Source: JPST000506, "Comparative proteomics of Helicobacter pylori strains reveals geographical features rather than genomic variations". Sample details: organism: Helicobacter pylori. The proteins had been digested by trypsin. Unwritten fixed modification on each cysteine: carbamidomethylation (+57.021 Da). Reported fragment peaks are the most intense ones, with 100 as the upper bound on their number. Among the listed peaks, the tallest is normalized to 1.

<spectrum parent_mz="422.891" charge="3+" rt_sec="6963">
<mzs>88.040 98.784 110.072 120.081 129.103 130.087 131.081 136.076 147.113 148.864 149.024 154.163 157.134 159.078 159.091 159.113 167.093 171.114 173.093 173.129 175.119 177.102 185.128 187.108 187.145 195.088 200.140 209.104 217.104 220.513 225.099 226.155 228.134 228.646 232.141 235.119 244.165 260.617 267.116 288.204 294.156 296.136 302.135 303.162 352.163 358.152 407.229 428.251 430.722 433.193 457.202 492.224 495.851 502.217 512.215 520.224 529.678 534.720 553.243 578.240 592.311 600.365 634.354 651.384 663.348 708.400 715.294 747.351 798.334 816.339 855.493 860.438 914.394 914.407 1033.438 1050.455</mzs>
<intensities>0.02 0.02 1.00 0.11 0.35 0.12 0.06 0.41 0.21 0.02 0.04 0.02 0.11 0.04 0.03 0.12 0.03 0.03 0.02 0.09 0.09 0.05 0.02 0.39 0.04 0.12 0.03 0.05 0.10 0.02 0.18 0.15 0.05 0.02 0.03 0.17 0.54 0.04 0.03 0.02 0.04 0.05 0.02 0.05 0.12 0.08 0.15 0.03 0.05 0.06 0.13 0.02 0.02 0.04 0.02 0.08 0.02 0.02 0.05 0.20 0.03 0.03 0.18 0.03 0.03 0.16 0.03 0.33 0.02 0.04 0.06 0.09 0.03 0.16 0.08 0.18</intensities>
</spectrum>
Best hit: SHAHSLNIYPK, very strong
Theoretical neutral mass: 1265.6517 Da | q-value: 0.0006 | Neutral mass: 1265.651 Da | Residues the ladder does not order: S1-H2
Fragment annotation: 147.113 y1 | 244.165 y2 | 407.229 y3 | 634.354 y5 | 225.099 b2 | 296.136 b3 | 433.193 b4 | 217.104 b4++ | 520.224 b5 | 260.617 b5++ | 747.351 b7 | 860.438 b8 | 430.722 b8++ | 129.103 y1-H2O | 130.087 y1-NH3 | 226.155 y2-H2O | 502.217 b5-H2O | 200.140 internal-LN-CO | 209.104 internal-HA | 228.134 internal-LN | 428.251 internal-SLNI | 110.072 imm. H | 136.076 imm. Y